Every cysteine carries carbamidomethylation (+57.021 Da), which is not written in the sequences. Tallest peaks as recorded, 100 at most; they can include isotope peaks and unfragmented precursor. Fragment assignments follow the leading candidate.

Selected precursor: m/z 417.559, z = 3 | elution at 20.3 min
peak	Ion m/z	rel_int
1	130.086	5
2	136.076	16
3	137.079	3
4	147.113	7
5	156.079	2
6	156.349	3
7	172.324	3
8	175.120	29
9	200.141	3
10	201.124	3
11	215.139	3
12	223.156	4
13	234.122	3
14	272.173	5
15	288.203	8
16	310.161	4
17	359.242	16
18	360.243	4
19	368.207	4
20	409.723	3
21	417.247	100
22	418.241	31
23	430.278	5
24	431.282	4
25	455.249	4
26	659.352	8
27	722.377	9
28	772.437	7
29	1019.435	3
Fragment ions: 175.120: y1 | 288.203: y2 | 359.242: y3 | 360.243: y3 isotope | 430.278: y4 | 455.249: y8^2 | 659.352: y6 | 772.437: y7
Proposed sequence: NNIHINDAAIR
Reliability: almost certain, 99%
Modified residues: none
Formula: C52H87N19O17
Share of listed intensity explained: 28%
Bonds covered: 7 of 10
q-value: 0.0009
Order not fixed by the main ion series: N1-I3, N6-D7

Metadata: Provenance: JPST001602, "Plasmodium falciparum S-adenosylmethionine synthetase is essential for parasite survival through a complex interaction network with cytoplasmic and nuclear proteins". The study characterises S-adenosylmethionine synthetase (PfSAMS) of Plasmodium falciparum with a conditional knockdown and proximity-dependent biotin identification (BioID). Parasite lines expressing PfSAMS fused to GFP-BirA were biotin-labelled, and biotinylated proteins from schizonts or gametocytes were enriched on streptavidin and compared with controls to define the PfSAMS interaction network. Sample conditions: organism: Plasmodium falciparum; strain: NF54; extract: streptavidin pull-down of biotinylated proteins; method: nanoLC-MS/MS Orbitrap Exploris 480 DDA positive mode. enzyme=trypsin. Fragmented by HCD.